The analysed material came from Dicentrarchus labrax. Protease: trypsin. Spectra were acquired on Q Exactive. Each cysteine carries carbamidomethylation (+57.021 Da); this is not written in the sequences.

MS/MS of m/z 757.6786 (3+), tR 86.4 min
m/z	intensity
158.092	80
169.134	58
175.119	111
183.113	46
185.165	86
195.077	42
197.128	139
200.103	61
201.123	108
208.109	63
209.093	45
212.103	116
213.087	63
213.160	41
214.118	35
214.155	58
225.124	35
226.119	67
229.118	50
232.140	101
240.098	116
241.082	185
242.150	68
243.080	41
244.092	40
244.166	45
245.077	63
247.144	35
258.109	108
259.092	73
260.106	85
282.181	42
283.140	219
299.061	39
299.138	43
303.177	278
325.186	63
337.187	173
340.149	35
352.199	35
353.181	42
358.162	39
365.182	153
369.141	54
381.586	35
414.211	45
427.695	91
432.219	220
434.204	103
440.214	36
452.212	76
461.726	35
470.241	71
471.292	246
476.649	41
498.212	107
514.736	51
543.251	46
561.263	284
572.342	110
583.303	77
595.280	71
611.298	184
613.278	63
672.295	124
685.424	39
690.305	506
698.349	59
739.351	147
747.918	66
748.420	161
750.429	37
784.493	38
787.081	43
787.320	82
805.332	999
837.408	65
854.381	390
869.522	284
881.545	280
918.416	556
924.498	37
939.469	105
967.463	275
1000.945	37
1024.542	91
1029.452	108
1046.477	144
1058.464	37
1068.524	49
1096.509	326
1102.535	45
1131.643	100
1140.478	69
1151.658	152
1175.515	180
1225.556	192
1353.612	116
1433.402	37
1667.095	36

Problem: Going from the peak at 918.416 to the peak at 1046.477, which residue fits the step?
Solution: The gap comes to 128.061. The residue that fits is glutamine (Q), residue mass 128.059.

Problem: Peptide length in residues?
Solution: It contains 19 residues.

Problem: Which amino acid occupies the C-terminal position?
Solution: Arginine (R).

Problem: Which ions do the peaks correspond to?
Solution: 175.119 is y1, 232.140 is y2, 303.177 is y3, 432.219 is y4, 561.263 is y5, 690.305 is y6, 805.332 is y7, 918.416 is y8, 1046.477 is y9, 1175.515 is y10, 260.106 is b2, 498.212 is b4, 611.298 is b5, 739.351 is b6, 854.381 is b7, 427.695 is b7^2, 967.463 is b8, 1096.509 is b9, 1225.556 is b10, 613.278 is b10^2, 1353.612 is b11, 158.092 is y1-17, 414.211 is y4-18, 543.251 is y5-18, 672.295 is y6-18, 787.320 is y7-18, 1029.452 is y9-17, 514.736 is y9-18^2, 243.080 is b2-17, 583.303 is a5, 939.469 is a8, 201.123 is internal DL-28, 214.155 is internal IQ-28, 229.118 is internal DL, 240.098 is internal EQ-18, 241.082 is internal EE-18, 242.150 is internal IQ, 244.092 is internal QD, 245.077 is internal DE, 258.109 is internal EQ, 259.092 is internal EE, 340.149 is internal DLE-18, 352.199 is internal THI, 358.162 is internal DLE

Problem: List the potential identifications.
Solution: MQTHIQDLEEQLDEEEAGR (confidence 99%)

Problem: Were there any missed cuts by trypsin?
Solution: No missed cleavages.

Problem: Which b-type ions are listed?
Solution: b2, b4, b5, b6, b7, b8, b9, b10 and b11.